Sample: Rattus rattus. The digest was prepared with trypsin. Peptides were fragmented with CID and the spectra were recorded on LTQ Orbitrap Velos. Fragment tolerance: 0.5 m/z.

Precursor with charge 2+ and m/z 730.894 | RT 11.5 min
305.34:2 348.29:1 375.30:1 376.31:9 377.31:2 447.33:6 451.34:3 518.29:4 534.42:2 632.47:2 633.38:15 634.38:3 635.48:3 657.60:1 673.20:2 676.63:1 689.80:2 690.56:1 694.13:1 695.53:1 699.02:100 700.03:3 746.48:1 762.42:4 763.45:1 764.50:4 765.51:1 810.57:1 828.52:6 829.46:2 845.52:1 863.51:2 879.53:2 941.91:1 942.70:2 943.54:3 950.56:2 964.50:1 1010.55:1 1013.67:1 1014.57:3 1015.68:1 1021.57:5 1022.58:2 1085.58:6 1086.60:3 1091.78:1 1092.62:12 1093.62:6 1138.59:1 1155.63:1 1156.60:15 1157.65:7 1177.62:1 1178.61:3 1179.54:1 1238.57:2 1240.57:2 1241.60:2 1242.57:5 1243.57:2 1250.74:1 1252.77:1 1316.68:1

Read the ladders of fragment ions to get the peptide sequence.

The precursor ion at m/z 730.894 carries charge 2+, so its neutral mass is 1459.773 Da.

y series from the C-terminal end, starting value H2O + H+ (19.018):
y1 451.34: +432.32 = K(+304.21)
y 828.52: +377.18 = residues not identified by this step
y 943.54: +115.02 = D
y 1014.57: +71.03 = A
y 1085.58: +71.01 = A
Between the last y ion and the whole peptide (MH+): 375.20 = A with the terminal +304.21

b ions: N-terminus first, starting mass one proton (1.007):
b1 376.31: +375.30 = A with the terminal +304.21
b2 447.33: +71.02 = A
b3 518.29: +70.96 = A
b4 633.38: +115.09 = D
b5 762.42: +129.04 = E
Final b -> MH+ less water: 680.35 = residues not identified by this step

Given the precursor mass, the b ion at 762.42 and the y ion at 451.34 break bonds that are 248.03 apart: a gap consistent with F + T, or M(+15.99) + T

Sequence with mass gaps: [iTRAQ8plex]-AAADE<gap 248.03>K[iTRAQ8plex].

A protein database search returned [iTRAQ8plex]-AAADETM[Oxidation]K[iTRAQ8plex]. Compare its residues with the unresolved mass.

248.03: TM[Oxidation], 248.083 by calculation
Whole peptide: calculated 1459.780 Da, measured 1459.773.

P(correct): 99%
Labelled peaks: b1 = 376.31, b1 13C = 377.31, b2 = 447.33, y1 = 451.34, b3 = 518.29, b4 = 633.38, b4 13C = 634.38, b5 = 762.42, b5 13C = 763.45, y4 = 828.52, y4 13C = 829.46, y5 = 943.54, y6 = 1014.57, y6 13C = 1015.68, y7 = 1085.58, y7 13C = 1086.60